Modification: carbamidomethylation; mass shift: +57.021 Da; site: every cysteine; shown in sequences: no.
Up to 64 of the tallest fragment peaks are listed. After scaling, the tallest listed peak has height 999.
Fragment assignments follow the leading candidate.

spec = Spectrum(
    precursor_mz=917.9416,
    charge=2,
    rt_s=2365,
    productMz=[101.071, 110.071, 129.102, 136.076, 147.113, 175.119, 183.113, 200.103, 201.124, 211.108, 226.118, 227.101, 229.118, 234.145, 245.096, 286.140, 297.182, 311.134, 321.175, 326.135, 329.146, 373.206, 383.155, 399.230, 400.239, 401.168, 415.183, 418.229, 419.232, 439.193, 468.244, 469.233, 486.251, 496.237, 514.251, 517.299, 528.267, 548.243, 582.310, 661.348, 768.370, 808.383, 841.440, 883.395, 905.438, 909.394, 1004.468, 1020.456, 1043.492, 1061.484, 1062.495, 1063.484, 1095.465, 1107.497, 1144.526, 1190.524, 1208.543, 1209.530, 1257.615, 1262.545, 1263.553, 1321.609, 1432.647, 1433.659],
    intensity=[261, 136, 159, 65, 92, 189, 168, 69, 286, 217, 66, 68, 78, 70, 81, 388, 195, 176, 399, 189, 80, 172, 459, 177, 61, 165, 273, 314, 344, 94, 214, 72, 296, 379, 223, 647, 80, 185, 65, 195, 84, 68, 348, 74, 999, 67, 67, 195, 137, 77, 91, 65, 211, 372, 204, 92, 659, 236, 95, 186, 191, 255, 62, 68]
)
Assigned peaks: y1 +K at 147.11 | y2 +S at 234.15 | y3 +S at 321.18 | y5 +PV at 517.30 | y7 +GS at 661.35 | y8 +M[+15.9949] at 808.38 | y9 +P at 905.44 | y10 +D at 1020.46 | y11 +S at 1107.50 | y12 +T at 1208.54 | y13 +L at 1321.61 | b2 +EV at 229.12 | b4 +DG at 401.17 | b5 +L at 514.25 | y1-H2O at 129.10 | y9-CH4SO at 841.44 | y11-CH4SO at 1043.49 | y12-H2O at 1190.52 | b2-H2O at 211.11 | b3-H2O at 326.14 | b4-H2O at 383.16 | b5-H2O at 496.24 | a2 at 201.12 | a5 at 486.25 | int PM[+15.9949] at 245.10 | int DGL at 286.14
First choice: EVDGLLTSDPM[+15.9949]GSPVSSK [secure]
Precursor mass error: +1.1 ppm | Bonds covered: 13 of 17 | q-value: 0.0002 | From protein: Ataxin-2-like protein (Atxn2l, Q7TQH0) | Location: 585-602 | Neutral mass: 1833.869 Da

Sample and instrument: The sample analysed here came from Mus musculus. Conditions of this sample: material: brain lysate; extract: RNA pulldown eluate (biotin elution). Digestion of the proteins employed trypsin. The instrument was Q Exactive HF.